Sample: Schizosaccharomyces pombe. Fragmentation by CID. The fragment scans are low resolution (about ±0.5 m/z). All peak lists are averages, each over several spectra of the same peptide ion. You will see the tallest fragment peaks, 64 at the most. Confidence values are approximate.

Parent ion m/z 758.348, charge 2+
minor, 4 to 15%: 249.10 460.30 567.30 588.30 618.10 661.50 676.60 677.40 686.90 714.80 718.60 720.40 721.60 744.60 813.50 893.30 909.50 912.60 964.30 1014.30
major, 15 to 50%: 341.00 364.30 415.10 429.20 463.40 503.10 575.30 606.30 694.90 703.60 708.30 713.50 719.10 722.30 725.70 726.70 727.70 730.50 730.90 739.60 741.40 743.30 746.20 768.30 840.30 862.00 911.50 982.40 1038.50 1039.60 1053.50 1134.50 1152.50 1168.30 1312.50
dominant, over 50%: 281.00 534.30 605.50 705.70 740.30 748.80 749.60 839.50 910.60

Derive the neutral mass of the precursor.
(m/z − 1.00728) × 2 = 1514.681 Da.

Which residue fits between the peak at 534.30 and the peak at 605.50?
Gap 71.20: alanine (A), residue mass 71.04.

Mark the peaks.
{"364.30": "y3 +C(+57.02)GK", "463.40": "y4 +V", "534.30": "y5 +A", "605.50": "y6 +A", "768.30": "y7 +Y", "839.50": "y8 +A", "910.60": "y9 +A", "1038.50": "y10 +Q", "982.40": "b9", "1053.50": "b10 +A", "1152.50": "b11 +V", "1312.50": "b12 +C(+57.02)", "460.30": "b4-H2O", "730.50": "b7-H2O", "1134.50": "b11-H2O", "588.30": "b5-H2O or y6-NH3", "1039.60": "y10 M+1"}

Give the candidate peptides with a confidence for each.
FDSQQAAYAAVC(+57.02)GK (0.99)

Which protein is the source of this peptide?
Multicopy suppressor of sporulation protein msa1 (msa1, Q10277), residues 411 to 424.

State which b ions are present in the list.
b9, b10, b11 and b12.

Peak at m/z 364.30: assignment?
m/z 364.30 is identified as y3, representing the last 3 residues (CGK), charge 1+.